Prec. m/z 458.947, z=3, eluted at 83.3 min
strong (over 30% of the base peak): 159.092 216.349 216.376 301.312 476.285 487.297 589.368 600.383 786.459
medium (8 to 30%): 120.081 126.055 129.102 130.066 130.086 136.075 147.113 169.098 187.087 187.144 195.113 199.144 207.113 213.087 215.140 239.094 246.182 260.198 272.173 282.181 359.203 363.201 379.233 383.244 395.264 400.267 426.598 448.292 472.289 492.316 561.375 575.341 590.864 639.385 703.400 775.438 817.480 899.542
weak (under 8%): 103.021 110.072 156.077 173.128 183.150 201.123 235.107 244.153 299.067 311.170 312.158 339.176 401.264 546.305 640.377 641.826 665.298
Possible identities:
- PPPAILWLSPRK (very high)
Chemical formula: C67H107N17O14
Backbone bonds with an ion: 9 of 11
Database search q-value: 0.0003
Protein's organism: Mus musculus
Measured neutral mass: 1373.819 Da
Peptide ends: one end was not made by the enzyme
Peak identities:
  159.092 W immonium
  487.297 y4
  600.383 y5
  476.285 b5
  786.459 y6
  589.368 b6
  147.113 y1
  363.201 b4
  379.233 internal PPAI
  400.267 y3
  590.864 y10++
  129.102 y1-H2O
  639.385 y11++
  169.098 internal PA
  282.181 internal PAI
  130.086 y1-NH3
  775.438 b7
  492.316 internal PPAIL
  561.375 a6
  448.292 a5
  426.598 y11+++
  195.113 b2
  383.244 y3-NH3
  899.542 y7
  395.264 internal PAIL
  173.128 internal LS-CO
  244.153 y4++
  201.123 internal LS

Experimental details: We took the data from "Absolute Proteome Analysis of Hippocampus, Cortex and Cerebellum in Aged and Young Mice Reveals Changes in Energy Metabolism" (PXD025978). Sample organism: Mus musculus. Conditions of this sample: strain: C57BL/10J; extract: SDS lysate, MED FASP LysC and trypsin digest. The protein sample was treated with trypsin for digestion. How were the spectra acquired? On Q Exactive HF, using HCD.